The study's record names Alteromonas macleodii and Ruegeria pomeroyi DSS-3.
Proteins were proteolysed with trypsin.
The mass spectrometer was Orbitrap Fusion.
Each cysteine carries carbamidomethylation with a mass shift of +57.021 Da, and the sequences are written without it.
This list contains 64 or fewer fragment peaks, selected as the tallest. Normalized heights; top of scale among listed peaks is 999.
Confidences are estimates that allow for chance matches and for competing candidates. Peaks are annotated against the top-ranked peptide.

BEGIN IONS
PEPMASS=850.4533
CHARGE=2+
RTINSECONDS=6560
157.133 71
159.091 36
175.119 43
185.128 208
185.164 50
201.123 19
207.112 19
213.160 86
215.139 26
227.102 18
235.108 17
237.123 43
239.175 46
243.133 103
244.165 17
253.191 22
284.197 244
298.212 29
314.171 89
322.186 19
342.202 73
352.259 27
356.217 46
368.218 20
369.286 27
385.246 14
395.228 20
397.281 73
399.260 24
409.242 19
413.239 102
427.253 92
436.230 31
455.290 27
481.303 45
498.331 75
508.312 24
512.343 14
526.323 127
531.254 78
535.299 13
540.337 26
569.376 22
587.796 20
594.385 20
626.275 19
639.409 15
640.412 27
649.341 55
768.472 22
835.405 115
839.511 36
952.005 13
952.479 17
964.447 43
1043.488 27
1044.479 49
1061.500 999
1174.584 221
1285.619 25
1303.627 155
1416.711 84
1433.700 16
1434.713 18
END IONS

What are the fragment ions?
1061.500 = y9; 284.197 = b3; 1174.584 = y10; 185.128 = b2; 1303.627 = y11; 526.323 = b5; 835.405 = y7; 243.133 = int(LE); 213.160 = int(LV); 1416.711 = y12; 531.254 = y9²⁺; 498.331 = a5; 397.281 = b4; 342.202 = int(VLE); 157.133 = a2; 649.341 = y5; 185.164 = int(LV-CO); 1044.479 = y9-NH3; 356.217 = int(LEL); 964.447 = y8; 175.119 = y1; 436.230 = y3; 369.286 = a4; 1043.488 = y9-H2O; 215.139 = int(LE-CO); 1285.619 = y11-H2O; 508.312 = b5-H2O; 587.796 = y10²⁺; 322.186 = y2; 626.275 = int(PEGENV); 227.102 = int(PE); 639.409 = b6; 535.299 = y4

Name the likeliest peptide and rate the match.
ALVLELPEGENVNFR
Confidence: secure, 99%
Other contenders: none
Another precursor seems to contribute: IGAMVTQHDIIDNDALAQAAPILR (3+), giving 569.376 = y5; 640.412 = y6; 768.472 = y7; 839.511 = y8